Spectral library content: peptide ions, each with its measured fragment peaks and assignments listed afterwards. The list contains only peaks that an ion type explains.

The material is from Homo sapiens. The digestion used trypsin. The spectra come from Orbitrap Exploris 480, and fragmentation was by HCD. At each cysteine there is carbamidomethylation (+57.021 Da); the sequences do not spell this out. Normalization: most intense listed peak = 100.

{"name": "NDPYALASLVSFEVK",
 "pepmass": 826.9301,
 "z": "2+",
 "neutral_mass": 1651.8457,
 "peaks": {"979.546": [100, "y9+"], "712.396": [66, "y13++"], "1092.630": [60, "y10+"], "908.509": [57, "y8+"], "1163.670": [57, "y11+"], "609.324": [45, "y5+"], "332.161": [36, "internal-PYA"], "233.128": [33, "internal-PY-CO"], "708.394": [31, "y6+"], "120.081": [28, "imm F"], "327.130": [27, "b3+"], "561.232": [27, "b5+"], "261.124": [25, "internal-PY"], "136.076": [23, "imm Y"], "674.314": [22, "b6+"], "230.077": [19, "b2+"], "445.245": [15, "internal-PYAL"], "147.113": [13, "y1+"], "821.476": [13, "y7+"], "375.224": [12, "y3+"], "246.181": [12, "y2+"], "745.352": [11, "b7+"], "201.124": [11, "internal-SL"], "129.102": [9, "y1-H2O+"], "447.188": [9, "internal-DPYA"], "130.086": [9, "y1-NH3+"], "490.193": [9, "b4+"], "202.082": [8, "a2+"], "544.204": [8, "b5-NH3+"], "516.281": [8, "internal-PYALA"], "522.293": [8, "y4+"]}}
ID confidence: very strong, 99%

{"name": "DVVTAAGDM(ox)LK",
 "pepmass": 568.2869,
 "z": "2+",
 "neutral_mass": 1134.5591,
 "peaks": {"822.401": [100, "y8+"], "187.108": [94, "a2+"], "215.102": [87, "b2+"], "721.355": [45, "y7+"], "650.318": [40, "y6+"], "758.403": [37, "y8-CH4SO+"], "579.280": [36, "y5+"], "397.208": [24, "b4-H2O+"], "657.356": [20, "y7-CH4SO+"], "921.471": [17, "y9+"], "147.113": [15, "y1+"]}}
ID confidence: very strong, 99%

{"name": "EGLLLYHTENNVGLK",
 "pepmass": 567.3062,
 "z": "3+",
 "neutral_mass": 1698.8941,
 "peaks": {"644.338": [100, "y11++"], "587.796": [80, "y10++"], "506.264": [62, "y9++"], "874.462": [58, "y8+"], "700.881": [51, "y12++"], "578.790": [38, "y10-H2O++"], "497.260": [34, "y9-H2O++"], "147.113": [30, "y1+"], "129.102": [30, "y1-H2O+"], "136.076": [21, "imm Y"], "284.197": [18, "internal-GLL"], "635.832": [16, "y11-H2O++ M+1"], "187.071": [15, "b2+"], "317.219": [15, "y3+"], "395.229": [14, "b4-H2O+"], "1011.522": [14, "y9+"], "635.334": [14, "y11-H2O++"], "644.372": [12, "y6+"], "282.145": [10, "b3-H2O+"], "414.214": [10, "internal-LYH"], "169.061": [9, "b2-H2O+"], "773.415": [9, "y7+"], "130.086": [9, "y1-NH3+"]}}
ID confidence: very strong, 99%

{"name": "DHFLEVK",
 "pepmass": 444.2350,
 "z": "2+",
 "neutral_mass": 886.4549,
 "peaks": {"253.093": [100, "b2+"], "147.113": [77, "y1+"], "246.181": [62, "y2+"], "635.376": [54, "y5+"], "130.086": [49, "y1-NH3+"], "129.102": [47, "y1-H2O+"], "642.288": [38, "b5+"], "400.162": [36, "b3+"], "225.098": [28, "a2+"], "386.721": [25, "y6++"], "435.229": [20, "precursor-H2O++"], "375.223": [19, "y3+"], "120.081": [18, "imm F"], "382.151": [15, "b3-H2O+"], "513.245": [15, "b4+"]}}
ID confidence: very strong, 99%